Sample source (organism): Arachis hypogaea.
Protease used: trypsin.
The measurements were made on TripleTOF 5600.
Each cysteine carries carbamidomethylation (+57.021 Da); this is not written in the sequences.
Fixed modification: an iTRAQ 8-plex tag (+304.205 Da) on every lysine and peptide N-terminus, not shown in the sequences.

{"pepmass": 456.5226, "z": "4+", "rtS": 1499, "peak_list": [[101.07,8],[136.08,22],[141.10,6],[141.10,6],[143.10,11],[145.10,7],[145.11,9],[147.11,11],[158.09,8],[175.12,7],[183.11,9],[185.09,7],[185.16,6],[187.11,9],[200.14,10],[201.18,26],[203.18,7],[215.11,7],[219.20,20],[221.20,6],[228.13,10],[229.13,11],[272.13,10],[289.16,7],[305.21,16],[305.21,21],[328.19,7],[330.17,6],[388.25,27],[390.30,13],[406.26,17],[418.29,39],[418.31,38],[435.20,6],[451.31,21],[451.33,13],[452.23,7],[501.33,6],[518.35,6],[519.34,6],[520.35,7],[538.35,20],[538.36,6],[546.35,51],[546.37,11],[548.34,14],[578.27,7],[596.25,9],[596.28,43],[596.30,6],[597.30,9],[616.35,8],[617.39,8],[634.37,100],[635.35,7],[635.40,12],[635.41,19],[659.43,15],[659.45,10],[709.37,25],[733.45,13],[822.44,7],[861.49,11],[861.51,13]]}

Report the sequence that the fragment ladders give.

Charge 4+ and m/z 456.5226 put the neutral mass of the precursor at 1822.061 Da.

The y ladder begins at 19.018 (water plus a proton) and is read from the C-terminus:
y1 451.31: +432.29 = K(+304.21)
y2 538.35: +87.04 = S
y3 635.40: +97.05 = P
From the final y ion to the full peptide (MH+): 1187.67 = an unread stretch

The b-ion series, read from the N-terminus, with a start of 1.007 (one proton):
b1 406.26: +405.25 = T with the terminal +304.21
b2 519.34: +113.08 = L/I
b3 634.37: +115.03 = D
b4 733.45: +99.08 = V

From b 733.45, y 635.40 and the neutral mass: 455.23 = an unread stretch

Result: TLDV<455.23>PSK, incomplete where a mass is shown. L = Leu or Ile.

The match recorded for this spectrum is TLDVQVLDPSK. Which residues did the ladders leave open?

QVLD weighs 455.238, for the gap of 455.23.
Its calculated mass is 1822.066 Da, and the precursor gives 1822.061.

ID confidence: secure, 99%
Peak identities:
101.07: imm. Q
305.21: intact tag
328.19: internal LDV
406.26: b1
451.31: y1
501.33: b2-H2O
519.34: b2
520.35: y2-H2O
538.35: y2
616.35: b3-H2O
617.39: y3-H2O
634.37: b3
635.40: y3
733.45: b4
861.49: b5